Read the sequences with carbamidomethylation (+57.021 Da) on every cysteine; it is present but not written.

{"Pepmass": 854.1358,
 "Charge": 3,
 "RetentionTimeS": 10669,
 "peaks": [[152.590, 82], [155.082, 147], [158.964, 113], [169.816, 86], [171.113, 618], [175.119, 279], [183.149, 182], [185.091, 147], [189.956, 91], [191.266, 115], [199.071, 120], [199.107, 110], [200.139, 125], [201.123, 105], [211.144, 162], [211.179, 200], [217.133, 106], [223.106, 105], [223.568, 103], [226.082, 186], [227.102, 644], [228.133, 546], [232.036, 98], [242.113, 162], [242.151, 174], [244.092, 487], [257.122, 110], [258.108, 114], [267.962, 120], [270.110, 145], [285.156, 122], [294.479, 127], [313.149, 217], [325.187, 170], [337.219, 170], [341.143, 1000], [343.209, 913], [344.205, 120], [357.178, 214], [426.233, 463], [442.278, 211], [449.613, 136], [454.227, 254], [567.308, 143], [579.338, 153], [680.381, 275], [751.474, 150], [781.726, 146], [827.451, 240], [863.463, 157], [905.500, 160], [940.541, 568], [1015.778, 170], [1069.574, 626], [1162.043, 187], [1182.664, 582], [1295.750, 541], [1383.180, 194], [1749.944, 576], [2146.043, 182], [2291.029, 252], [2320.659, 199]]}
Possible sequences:
1. AVGNINELPENILLELFTHVPAR via the M+1 peak, 85%
2. AVGNINELPEN(deam)ILLELFTHVPAR, 5%
Share of listed intensity explained: 47% | Bonds covered: 12 of 22 | Species: Homo sapiens
Assigned peaks, taking the likeliest candidate: y1 (175.119), y3 (343.209), y4 (442.278), y5 (579.338), y6 (680.381), y7 (827.451), y8 (940.541), y9 (1069.574), y10 (1182.664), y11 (1295.750), b2 (171.113), b3 (228.133), a3 (200.139), internal-GNI (285.156), internal-PEN (341.143), internal-INE (357.178), internal-NELP (454.227)

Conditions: Sample from Homo sapiens. The sample was digested using trypsin. Which fragmentation method? HCD.